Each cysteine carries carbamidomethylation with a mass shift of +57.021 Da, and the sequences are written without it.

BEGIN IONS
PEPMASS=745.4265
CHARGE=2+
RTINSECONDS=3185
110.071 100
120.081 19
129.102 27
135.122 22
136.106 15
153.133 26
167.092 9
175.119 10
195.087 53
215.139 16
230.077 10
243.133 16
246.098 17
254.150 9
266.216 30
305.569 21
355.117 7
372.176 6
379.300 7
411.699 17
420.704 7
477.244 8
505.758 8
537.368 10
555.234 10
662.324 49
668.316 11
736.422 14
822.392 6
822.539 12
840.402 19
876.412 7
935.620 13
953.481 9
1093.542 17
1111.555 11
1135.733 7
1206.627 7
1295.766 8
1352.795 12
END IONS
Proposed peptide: HGCTVLTALGTILK(+6) - 99%
Formula: C59[13C]6H114N18O19S
Precursor error: -3.0 ppm
Intensity explained: 72%
Backbone bonds with an ion: 11 of 13
Protein: Myoglobin (Mb, P04247)
Position in protein: 65-78
Neutral mass: 1488.838 Da
Residues the ladder does not order: T4-V5, T7-A8
Peak annotations: 153.133 y1 +K(+6), 266.216 y2 +L, 379.300 y3 +I, 537.368 y5 +GT, 822.539 y8 +TAL, 935.620 y9 +L, 1135.733 y11 +TV, 1295.766 y12 +C, 1352.795 y13 +G, 195.087 b2 +HG, 355.117 b3 +C, 555.234 b5 +TV, 668.316 b6 +L, 840.402 b8 +TA, 420.704 b8++, 953.481 b9 +L, 477.244 b9++, 505.758 b10++ +G, 1111.555 b11 +T, 135.122 y1-H2O, 136.106 y1-NH3, 822.392 b8-H2O, 411.699 b8-H2O++, 1093.542 b11-H2O, 1206.627 b12-H2O, 167.092 a2, 736.422 parent-H2O++, 215.139 internal LT, 110.071 imm H

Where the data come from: The sample was taken from Mus musculus. Sample conditions: treatment: pulsed SILAC heavy lysine diet. The proteins had been digested by trypsin. Fragmentation used: HCD.